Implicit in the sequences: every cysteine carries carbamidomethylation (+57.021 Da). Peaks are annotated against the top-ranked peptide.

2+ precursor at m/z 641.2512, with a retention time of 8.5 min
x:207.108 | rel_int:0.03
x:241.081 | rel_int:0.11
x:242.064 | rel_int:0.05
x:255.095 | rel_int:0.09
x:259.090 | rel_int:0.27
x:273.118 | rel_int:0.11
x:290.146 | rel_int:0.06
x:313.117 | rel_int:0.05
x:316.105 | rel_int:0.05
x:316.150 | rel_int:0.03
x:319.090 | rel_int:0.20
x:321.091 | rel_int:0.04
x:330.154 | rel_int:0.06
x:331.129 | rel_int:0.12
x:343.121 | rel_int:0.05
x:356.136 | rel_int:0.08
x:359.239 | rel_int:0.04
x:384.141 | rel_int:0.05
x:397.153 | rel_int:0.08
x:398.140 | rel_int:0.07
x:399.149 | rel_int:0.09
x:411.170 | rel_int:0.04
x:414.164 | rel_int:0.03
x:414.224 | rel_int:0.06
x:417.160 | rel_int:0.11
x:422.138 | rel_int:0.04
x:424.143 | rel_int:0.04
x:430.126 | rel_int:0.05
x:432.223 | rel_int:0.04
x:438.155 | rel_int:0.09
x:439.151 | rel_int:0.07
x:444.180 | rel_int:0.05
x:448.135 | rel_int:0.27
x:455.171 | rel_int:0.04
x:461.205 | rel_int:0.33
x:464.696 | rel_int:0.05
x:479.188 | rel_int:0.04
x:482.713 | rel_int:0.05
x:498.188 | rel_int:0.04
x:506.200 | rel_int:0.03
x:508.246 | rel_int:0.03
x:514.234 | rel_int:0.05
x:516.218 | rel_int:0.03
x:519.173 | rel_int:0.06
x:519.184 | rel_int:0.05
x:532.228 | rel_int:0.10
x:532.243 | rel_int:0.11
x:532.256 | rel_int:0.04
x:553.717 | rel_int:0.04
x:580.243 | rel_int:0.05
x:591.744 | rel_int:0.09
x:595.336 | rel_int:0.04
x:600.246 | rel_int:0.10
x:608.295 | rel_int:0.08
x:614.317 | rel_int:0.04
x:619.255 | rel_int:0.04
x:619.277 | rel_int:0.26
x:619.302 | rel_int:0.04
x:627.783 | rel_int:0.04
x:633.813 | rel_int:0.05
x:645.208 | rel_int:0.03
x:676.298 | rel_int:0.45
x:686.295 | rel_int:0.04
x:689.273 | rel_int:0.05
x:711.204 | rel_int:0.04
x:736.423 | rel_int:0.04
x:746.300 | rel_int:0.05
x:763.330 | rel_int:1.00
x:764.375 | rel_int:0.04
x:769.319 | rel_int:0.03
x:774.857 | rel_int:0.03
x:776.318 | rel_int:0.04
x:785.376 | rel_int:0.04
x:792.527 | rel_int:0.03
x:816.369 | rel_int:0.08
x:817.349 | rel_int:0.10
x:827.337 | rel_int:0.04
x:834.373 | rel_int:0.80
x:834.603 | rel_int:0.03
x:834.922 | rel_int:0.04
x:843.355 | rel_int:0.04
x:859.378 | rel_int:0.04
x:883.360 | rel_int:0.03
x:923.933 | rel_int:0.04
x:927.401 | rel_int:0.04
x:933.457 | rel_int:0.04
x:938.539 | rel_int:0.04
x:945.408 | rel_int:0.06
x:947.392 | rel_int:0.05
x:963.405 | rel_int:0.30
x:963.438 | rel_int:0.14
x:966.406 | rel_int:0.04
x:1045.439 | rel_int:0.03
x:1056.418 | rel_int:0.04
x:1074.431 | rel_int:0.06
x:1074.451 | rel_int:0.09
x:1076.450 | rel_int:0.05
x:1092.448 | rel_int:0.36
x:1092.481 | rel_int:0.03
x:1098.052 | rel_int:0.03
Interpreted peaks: {"y2 +DR": 290.146, "y4 +GN": 461.205, "y5 +A": 532.243, "y6 +S": 619.277, "y7 +G": 676.298, "y8 +S": 763.330, "y9 +A": 834.373, "y10 +E": 963.405, "y11 +E": 1092.448, "b2 +(+42.01)-M(+15.99)E": 319.090, "b3 +E": 448.135, "b4 +A": 519.173, "y2-NH3": 273.118, "y4-NH3": 444.180, "y5-H2O": 514.234, "y8-NH3": 746.300, "y9-NH3": 817.349, "y10-H2O": 945.408, "y11-H2O": 1074.451, "b2-CH4SO": 255.095, "b3-CH4SO": 384.141, "b3-H2O": 430.126, "b6-H2O": 645.208, "internal EE-H2O": 241.081, "internal EE": 259.090, "internal EEAS": 417.160}
Best hit: (+42.01)-M(+15.99)EEASGSAGNDR (confidence 99%)
PTMs: acetylation on the N-terminus and oxidation on M1
Calculated mass: 1280.4939 Da
Share of listed intensity explained: 60%
Cleavages seen: 9 of 11
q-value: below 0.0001
Order not fixed by the main ion series: G9-N10, D11-R12

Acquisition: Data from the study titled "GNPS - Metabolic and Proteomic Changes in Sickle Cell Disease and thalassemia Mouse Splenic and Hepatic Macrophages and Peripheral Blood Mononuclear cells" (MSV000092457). Sample from Mus musculus. Recorded for this sample: material: spleen macrophages; health: beta-thalassemia; genotype: Hbbth3/+ (heterozygous beta1/beta2 globin deletion). enzyme=trypsin. Measurements were performed with timsTOF Pro 2 as the instrument.